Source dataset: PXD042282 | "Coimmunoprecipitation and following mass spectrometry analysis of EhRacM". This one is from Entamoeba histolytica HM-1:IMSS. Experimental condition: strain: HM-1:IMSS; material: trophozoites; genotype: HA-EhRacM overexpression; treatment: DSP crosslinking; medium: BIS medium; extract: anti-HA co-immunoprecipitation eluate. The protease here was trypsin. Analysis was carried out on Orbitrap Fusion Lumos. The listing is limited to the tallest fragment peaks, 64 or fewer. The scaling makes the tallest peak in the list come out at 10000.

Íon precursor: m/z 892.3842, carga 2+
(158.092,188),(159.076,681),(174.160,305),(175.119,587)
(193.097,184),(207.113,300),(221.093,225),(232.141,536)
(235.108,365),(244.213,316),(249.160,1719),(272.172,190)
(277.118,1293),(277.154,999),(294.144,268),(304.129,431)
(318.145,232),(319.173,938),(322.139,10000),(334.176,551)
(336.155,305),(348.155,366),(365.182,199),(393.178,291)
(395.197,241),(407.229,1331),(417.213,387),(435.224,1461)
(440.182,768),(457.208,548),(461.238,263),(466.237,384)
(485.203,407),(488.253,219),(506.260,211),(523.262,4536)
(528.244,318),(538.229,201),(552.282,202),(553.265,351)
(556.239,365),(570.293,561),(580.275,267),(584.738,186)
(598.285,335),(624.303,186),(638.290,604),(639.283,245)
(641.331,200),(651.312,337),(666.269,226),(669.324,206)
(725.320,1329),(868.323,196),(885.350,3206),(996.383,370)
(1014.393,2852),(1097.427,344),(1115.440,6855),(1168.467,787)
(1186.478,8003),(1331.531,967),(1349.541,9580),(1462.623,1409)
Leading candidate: TGYIYATEC(+57.02)SDGFSGR
Estimated probability: 0.99
Other contenders: none found
Modified residues: carbamidomethylation on C9; Formula: C76H110N20O28S; Error: +1.1 ppm; Matched intensity: 90%; Bonds covered: 14 of 15; Source protein: Gal/GalNAc lectin subunit Igl2 (EHI_065330, C4M6L0); Position in protein: 803-818; Measured neutral mass: 1782.754 Da
Peak identities:
(158.092,188) "y1-17",(159.076,681) "b2",(174.160,305) "n/a",(175.119,587) "y1"
(193.097,184) "GY-28 internal",(207.113,300) "YA-28 internal",(221.093,225) "GY internal",(232.141,536) "y2"
(235.108,365) "YA internal",(244.213,316) "n/a",(249.160,1719) "YI-28 internal",(272.172,190) "n/a"
(277.118,1293) "n/a",(277.154,999) "YI internal",(294.144,268) "a3",(304.129,431) "b3-18"
(318.145,232) "YAT-18 internal",(319.173,938) "y3",(322.139,10000) "b3",(334.176,551) "GYI internal"
(336.155,305) "YAT internal",(348.155,366) "n/a",(365.182,199) "n/a",(393.178,291) "n/a"
(395.197,241) "n/a",(407.229,1331) "a4",(417.213,387) "b4-18",(435.224,1461) "b4"
(440.182,768) "n/a",(457.208,548) "n/a",(461.238,263) "n/a",(466.237,384) "y4"
(485.203,407) "n/a",(488.253,219) "n/a",(506.260,211) "n/a",(523.262,4536) "y5"
(528.244,318) "n/a",(538.229,201) "n/a",(552.282,202) "n/a",(553.265,351) "n/a"
(556.239,365) "n/a",(570.293,561) "a5",(580.275,267) "b5-18",(584.738,186) "y11-18^2+"
(598.285,335) "b5",(624.303,186) "n/a",(638.290,604) "y6",(639.283,245) "n/a"
(641.331,200) "a6",(651.312,337) "b6-18",(666.269,226) "y12-18^2+",(669.324,206) "b6"
(725.320,1329) "y7",(868.323,196) "y8-17",(885.350,3206) "y8",(996.383,370) "y9-18"
(1014.393,2852) "y9",(1097.427,344) "y10-18",(1115.440,6855) "y10",(1168.467,787) "y11-18"
(1186.478,8003) "y11",(1331.531,967) "y12-18",(1349.541,9580) "y12",(1462.623,1409) "y13"